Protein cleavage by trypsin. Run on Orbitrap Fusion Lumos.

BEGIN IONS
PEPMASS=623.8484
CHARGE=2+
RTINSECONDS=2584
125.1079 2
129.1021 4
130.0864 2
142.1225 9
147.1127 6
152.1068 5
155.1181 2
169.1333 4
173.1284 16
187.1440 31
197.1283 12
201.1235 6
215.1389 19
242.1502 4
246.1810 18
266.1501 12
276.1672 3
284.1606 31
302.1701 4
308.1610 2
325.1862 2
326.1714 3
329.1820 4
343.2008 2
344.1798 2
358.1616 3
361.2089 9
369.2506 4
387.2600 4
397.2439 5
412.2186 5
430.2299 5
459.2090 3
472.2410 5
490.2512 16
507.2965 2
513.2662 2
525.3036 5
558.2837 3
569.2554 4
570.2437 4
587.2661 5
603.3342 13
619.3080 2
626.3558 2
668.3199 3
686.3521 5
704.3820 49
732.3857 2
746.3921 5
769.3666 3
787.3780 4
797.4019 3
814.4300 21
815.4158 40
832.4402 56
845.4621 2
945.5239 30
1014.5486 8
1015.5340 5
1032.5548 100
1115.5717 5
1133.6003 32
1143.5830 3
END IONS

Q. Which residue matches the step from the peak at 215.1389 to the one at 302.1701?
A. For a gap of 87.0312, the match is serine (S), with residue mass 87.0320.

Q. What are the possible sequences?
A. LTSIQTLEDVK, almost certain, 99%

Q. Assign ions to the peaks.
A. y1-H2O at 129.1021; y1-NH3 at 130.0864; y1 at 147.1127; internal SI-CO at 173.1284; a2 at 187.1440; b2-H2O at 197.1283; internal SI at 201.1235; b2 at 215.1389; internal IQ at 242.1502; y2 at 246.1810; b3-H2O at 284.1606; b3 at 302.1701; internal SIQ at 329.1820; y3-H2O at 343.2008; y3-NH3 at 344.1798; internal LED at 358.1616; y3 at 361.2089; b4-H2O at 397.2439; internal TSIQ at 430.2299; internal TLED at 459.2090; y4-H2O at 472.2410; y4 at 490.2512; b5-H2O at 525.3036; y5 at 603.3342; b6-H2O at 626.3558; y6 at 704.3820; y7-H2O at 814.4300; y7-NH3 at 815.4158; y7 at 832.4402; y8 at 945.5239; y9-H2O at 1014.5486; y9-NH3 at 1015.5340; y9 at 1032.5548; y10 at 1133.6003

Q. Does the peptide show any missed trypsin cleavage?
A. No missed sites.

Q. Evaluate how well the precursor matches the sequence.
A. The error is +0.5 ppm relative to the theoretical m/z of 623.8481.

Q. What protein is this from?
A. Malonyl CoA-acyl carrier protein transacylase (fabD, Q93QD4), residues 292 to 302; number of other genes with the same peptide: 2.